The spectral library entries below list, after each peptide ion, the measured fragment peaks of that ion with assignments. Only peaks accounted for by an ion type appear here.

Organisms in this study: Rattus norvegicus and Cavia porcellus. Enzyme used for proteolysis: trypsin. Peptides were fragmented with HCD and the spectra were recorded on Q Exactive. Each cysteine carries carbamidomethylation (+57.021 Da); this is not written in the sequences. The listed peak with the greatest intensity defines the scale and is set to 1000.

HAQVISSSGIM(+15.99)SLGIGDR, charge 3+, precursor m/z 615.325
• 158.094 / 158 y(1)-NH3
• 175.120 / 1000 y(1)
• 209.107 / 156 b(2)
• 228.136 / 237 internal GIG
• 258.147 / 160 internal SGI
• 319.153 / 166 b(3)-H2O
• 337.162 / 168 b(3)
• 347.170 / 163 y(3)
• 436.233 / 369 b(4)
• 517.278 / 775 y(5)
• 549.324 / 393 b(5)
• 630.366 / 205 y(6)
• 636.350 / 163 b(6)
• 717.396 / 485 y(7)
• 800.433 / 447 y(8)-CH4SO
• 849.426 / 204 b(9)-H2O
• 867.438 / 250 b(9)
Certainty: almost certain, 99%

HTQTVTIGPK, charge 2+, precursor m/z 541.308
• 84.045 / 187 Q-NH3 immonium
• 84.082 / 439 K-NH3 immonium
• 86.097 / 524 L/I immonium
• 101.072 / 153 Q immonium
• 110.072 / 1000 H immonium
• 129.103 / 446 y(1)-H2O
• 130.087 / 150 y(1)-NH3
• 147.113 / 233 y(1)
• 211.120 / 42 a(2)
• 226.156 / 74 y(2)-H2O
• 239.115 / 153 b(2)
• 244.167 / 179 y(2)
• 301.188 / 232 y(3)
• 515.320 / 38 y(5)
• 532.304 / 63 parent-H2O++
• 650.329 / 41 b(6)-H2O
Certainty: almost certain, 99%

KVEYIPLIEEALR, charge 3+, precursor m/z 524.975
• 136.076 / 358 Y immonium
• 158.093 / 218 y(1)-NH3
• 175.120 / 1000 y(1)
• 211.145 / 326 b(2)-NH3
• 271.177 / 138 y(2)-NH3
• 288.204 / 135 y(2)
• 359.240 / 281 y(3)
• 488.284 / 460 y(4)
• 520.281 / 166 b(4)
• 599.317 / 149 y(5)-H2O
• 605.371 / 239 a(5)
• 617.328 / 874 y(5)
• 633.363 / 733 b(5)
• 730.413 / 724 b(6)
• 843.498 / 319 b(7)
Certainty: almost certain, 99%

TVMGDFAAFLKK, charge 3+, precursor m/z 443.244
• 104.053 / 353 M immonium
• 120.081 / 495 F immonium
• 129.103 / 516 y(1)-H2O
• 130.087 / 77 y(1)-NH3
• 147.113 / 107 y(1)
• 161.075 / 30 internal MG-CO
• 173.129 / 1000 a(2)
• 183.114 / 22 b(2)-H2O
• 189.070 / 58 internal MG
• 191.119 / 57 internal FA-CO
• 201.124 / 156 b(2)
• 219.114 / 102 internal FA
• 235.107 / 60 internal DF-CO
• 242.187 / 79 internal LK
• 257.197 / 32 y(2)-H2O
• 263.103 / 28 internal DF
• 275.208 / 112 y(2)
• 290.151 / 127 internal FAA
• 304.097 / 133 internal MGD
• 320.125 / 53 internal GDF
• 332.198 / 17 internal AFL
• 334.141 / 30 internal DFA
• 388.293 / 58 y(3)
• 391.161 / 30 internal GDFA
• 403.235 / 17 internal AAFL
• 405.178 / 19 internal DFAA
• 535.363 / 55 y(4)
• 606.399 / 76 y(5)
• 677.438 / 71 y(6)
• 824.504 / 33 y(7)
• 996.556 / 43 y(9)
Certainty: almost certain, 99%

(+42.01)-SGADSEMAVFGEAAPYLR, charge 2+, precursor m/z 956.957
• 136.075 / 101 Y immonium
• 158.094 / 40 y(1)-NH3
• 175.120 / 208 y(1)
• 271.178 / 39 y(2)-NH3
• 274.104 / 46 internal ADS
• 314.101 / 123 internal DSE-H2O
• 332.111 / 189 internal DSE
• 374.211 / 45 internal PYL
• 403.150 / 153 internal ADSE
• 531.297 / 164 y(4)-NH3
• 548.326 / 145 y(4)
• 619.365 / 71 y(5)
• 690.400 / 197 y(6)
• 819.437 / 45 y(7)
• 876.466 / 245 y(8)
• 1023.534 / 1000 y(9)
• 1122.606 / 98 y(10)
• 1193.643 / 44 y(11)
• 1194.643 / 46 y(11) iso1
Certainty: almost certain, 99%